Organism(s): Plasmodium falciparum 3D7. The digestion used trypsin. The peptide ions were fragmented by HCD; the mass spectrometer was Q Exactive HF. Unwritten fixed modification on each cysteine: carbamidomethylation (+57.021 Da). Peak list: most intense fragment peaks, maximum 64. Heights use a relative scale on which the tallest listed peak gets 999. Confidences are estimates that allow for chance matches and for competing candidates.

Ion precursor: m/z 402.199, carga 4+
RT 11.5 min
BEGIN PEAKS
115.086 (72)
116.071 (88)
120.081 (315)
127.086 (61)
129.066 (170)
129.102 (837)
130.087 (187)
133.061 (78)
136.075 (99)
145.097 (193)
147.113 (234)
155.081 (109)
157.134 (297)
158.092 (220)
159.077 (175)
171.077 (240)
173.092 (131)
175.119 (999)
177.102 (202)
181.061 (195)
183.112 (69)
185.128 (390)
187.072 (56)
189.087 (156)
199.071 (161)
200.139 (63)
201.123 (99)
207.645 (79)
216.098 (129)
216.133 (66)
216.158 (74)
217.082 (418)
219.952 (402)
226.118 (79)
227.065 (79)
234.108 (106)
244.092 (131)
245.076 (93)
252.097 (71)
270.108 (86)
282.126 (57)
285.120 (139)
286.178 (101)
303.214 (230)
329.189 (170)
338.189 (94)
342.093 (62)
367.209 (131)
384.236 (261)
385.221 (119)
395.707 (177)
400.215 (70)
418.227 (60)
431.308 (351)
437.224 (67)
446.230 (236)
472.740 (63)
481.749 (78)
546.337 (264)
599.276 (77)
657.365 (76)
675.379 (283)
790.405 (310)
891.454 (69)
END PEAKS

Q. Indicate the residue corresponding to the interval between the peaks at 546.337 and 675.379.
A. The separation is 129.042, consistent with glutamate (E) at residue mass 129.043.

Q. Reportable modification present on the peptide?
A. No, nothing to report.

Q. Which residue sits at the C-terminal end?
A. R = arginine.

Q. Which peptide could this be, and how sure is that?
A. {"LATDQDATDEDKKR": "99%"}

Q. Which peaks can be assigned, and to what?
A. 145.097 is int. AT-CO, 155.081 is int. AT-H2O, 157.134 is a2, 158.092 is y1-NH3, 159.077 is int. DA-CO, 173.092 is int. AT, 175.119 is y1, 185.128 is b2, 187.072 is int. DA, 189.087 is int. TD-CO, 199.071 is int. TD-H2O, 207.645 is y3-NH3++, 216.098 is int. DQ-CO, 216.158 is y3++, 217.082 is int. TD, 227.065 is int. DE-H2O, 244.092 is int. DQ, 245.076 is int. DE, 286.178 is b3, 303.214 is y2, 329.189 is y5-H2O++, 338.189 is y5++, 395.707 is y6++, 431.308 is y3, 437.224 is y7-H2O++, 446.230 is y7++, 472.740 is y8-H2O++, 481.749 is y8++, 546.337 is y4, 657.365 is y5-H2O, 675.379 is y5, 790.405 is y6, 891.454 is y7

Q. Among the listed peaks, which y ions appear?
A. y1, y2, y3, y4, y5, y6, y7 and y8.

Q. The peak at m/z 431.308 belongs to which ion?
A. The ion at m/z 431.308 is y3, corresponding to the last 3 residues (KKR), charge 1+.

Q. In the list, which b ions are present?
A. b2 and b3.

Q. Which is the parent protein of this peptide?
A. ABC transporter E family member 1, putative (PF3D7_1368200, Q8I6Z4), residues 348 to 361.